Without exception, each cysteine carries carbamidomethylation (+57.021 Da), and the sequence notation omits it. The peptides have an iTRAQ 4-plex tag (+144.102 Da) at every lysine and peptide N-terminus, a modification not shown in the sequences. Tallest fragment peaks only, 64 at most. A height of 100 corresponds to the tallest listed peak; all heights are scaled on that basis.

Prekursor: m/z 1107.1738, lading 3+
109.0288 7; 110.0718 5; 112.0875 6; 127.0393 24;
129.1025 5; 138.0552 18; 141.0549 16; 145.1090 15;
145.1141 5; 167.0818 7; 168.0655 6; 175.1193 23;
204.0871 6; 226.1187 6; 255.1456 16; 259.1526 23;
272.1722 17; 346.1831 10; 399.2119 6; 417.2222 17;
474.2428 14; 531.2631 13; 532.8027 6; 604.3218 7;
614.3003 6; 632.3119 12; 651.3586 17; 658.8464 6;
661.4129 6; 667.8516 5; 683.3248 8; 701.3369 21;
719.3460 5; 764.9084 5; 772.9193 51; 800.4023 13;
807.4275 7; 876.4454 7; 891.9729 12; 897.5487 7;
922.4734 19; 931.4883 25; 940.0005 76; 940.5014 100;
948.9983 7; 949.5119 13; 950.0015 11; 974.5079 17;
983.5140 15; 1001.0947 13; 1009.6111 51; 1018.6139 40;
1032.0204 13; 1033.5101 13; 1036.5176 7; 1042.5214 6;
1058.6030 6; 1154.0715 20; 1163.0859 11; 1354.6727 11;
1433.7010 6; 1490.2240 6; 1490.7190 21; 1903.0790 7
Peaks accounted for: 175.1193 -> y1 +R | 272.1722 -> y2 +P | 651.3586 -> y6 | 922.4734 -> y9 +PSS | 667.8516 -> y12++ +QRQ | 772.9193 -> y14++ +PL | 259.1526 -> b1 +N | 346.1831 -> b2 +S | 417.2222 -> b3 +A | 474.2428 -> b4 +G | 531.2631 -> b5 +G | 632.3119 -> b6 +T | 719.3460 -> b7 +S | 255.1456 -> y2-NH3 | 1033.5101 -> y10-NH3 | 658.8464 -> y12-H2O++ | 807.4275 -> y15-H3PO4++ | 940.0005 -> y18-H3PO4++ | 399.2119 -> b3-H2O | 614.3003 -> b6-H2O | 701.3369 -> b7-H2O | 800.4023 -> b8-H2O | 604.3218 -> a6 | 112.0875 -> imm(R-NH3) | 145.1090 -> whole tag | 940.5014 -> y18-H3PO4++ 13C
Matches:
1. NSAGGTSVGWDS(+79.97)PPAS(+79.97)PLQRQPSSPGPQPR, probability 0.80
2. NSAGGTS(+79.97)VGWDSPPAS(+79.97)PLQRQPSSPGPQPR, probability 0.15
The fragments leave the site open.
Organism: Mus musculus

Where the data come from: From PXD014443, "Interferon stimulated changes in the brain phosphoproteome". This sample is of Mus musculus origin. Sample conditions: material: primary astrocytes; extract: singly phosphorylated peptides; fraction: 2. Protein cleavage by trypsin. MS/MS acquired on Q Exactive.